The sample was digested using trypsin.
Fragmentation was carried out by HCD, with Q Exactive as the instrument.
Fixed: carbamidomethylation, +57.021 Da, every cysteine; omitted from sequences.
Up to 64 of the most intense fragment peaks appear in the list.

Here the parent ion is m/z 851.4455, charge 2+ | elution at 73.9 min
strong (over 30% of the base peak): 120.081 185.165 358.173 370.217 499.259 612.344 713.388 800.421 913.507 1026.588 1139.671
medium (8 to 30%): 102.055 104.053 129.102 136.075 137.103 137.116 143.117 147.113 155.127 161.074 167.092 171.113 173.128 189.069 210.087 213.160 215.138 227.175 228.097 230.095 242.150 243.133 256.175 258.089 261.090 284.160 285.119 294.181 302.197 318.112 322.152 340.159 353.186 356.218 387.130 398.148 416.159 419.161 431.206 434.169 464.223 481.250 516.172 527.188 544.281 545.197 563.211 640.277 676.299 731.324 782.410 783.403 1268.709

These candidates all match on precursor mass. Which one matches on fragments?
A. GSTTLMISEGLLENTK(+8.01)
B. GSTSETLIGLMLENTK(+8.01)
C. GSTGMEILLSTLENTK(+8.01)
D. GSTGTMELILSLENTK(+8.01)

Option C, GSTGMEILLSTLENTK(+8.01). Matched b and y ions per candidate: 5 for A, 8 for B, 14 for C and 5 for D.

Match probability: 99%
Fragment assignments:
155.13,y1+
256.18,y2+
370.22,y3+
499.26,y4+
612.34,y5+
713.39,y6+
800.42,y7+
913.51,y8+
1026.59,y9+
1139.67,y10+
1268.71,y11+
434.17,b5+
563.21,b6+
676.30,b7+
137.12,y1-H2O+
353.19,y3-NH3+
481.25,y4-H2O+
782.41,y7-H2O+
783.40,y7-NH3+
228.10,b3-H2O+
285.12,b4-H2O+
416.16,b5-H2O+
545.20,b6-H2O+
161.07,int GM-CO
189.07,int GM
215.14,int TL
227.18,int IL
243.13,int EI
261.09,int ME
318.11,int GME
356.22,int EIL
419.16,int TGME
102.06,immonium E
104.05,immonium M